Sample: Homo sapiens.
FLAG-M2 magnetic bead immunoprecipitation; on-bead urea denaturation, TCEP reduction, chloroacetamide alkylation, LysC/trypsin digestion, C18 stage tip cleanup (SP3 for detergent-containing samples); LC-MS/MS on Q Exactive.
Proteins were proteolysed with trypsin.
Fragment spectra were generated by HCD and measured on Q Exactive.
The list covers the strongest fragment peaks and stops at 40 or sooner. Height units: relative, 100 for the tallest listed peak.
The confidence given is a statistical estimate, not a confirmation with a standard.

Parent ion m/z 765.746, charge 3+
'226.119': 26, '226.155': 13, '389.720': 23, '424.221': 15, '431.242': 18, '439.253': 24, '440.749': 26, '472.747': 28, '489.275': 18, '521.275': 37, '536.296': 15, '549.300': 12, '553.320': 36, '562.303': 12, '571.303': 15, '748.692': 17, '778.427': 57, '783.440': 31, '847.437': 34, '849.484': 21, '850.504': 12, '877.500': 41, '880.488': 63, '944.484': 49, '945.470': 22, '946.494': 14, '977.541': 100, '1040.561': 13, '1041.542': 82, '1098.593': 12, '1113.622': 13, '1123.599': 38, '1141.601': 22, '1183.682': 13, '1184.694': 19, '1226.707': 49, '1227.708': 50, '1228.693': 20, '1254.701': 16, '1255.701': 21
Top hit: [+43.0058]-GRPKAPQVYTIPPPKEQM[+15.9949]AK
Match confidence: 0.20
Other possibilities: GRPK[+43.0058]APQVYTIPPPKEQM[+15.9949]AK [0.15]; something else [0.65]
Too few site-determining ions to place the modification firmly.
What each peak is for the first candidate: internal PQ = 226.119, internal PK = 226.155, b7^2 = 389.720, y7^2 = 424.221, b8^2 = 439.253, y8-CH4SO^2 = 440.749, y8^2 = 472.747, y9-CH4SO^2 = 489.275, y9^2 = 521.275, b5-NH3 = 536.296, internal PPPKE = 549.300, b5 = 553.320, b10-H2O^2 = 562.303, b10^2 = 571.303, b7 = 778.427, y7-CH4SO = 783.440, y7 = 847.437, b8 = 877.500, y8-CH4SO = 880.488, y8 = 944.484, y9-CH4SO = 977.541, b9 = 1040.561, y9 = 1041.542, a10 = 1113.622, b10-H2O = 1123.599, b10 = 1141.601, a11 = 1226.707, a11+i = 1227.708, b11 = 1254.701, b11+i = 1255.701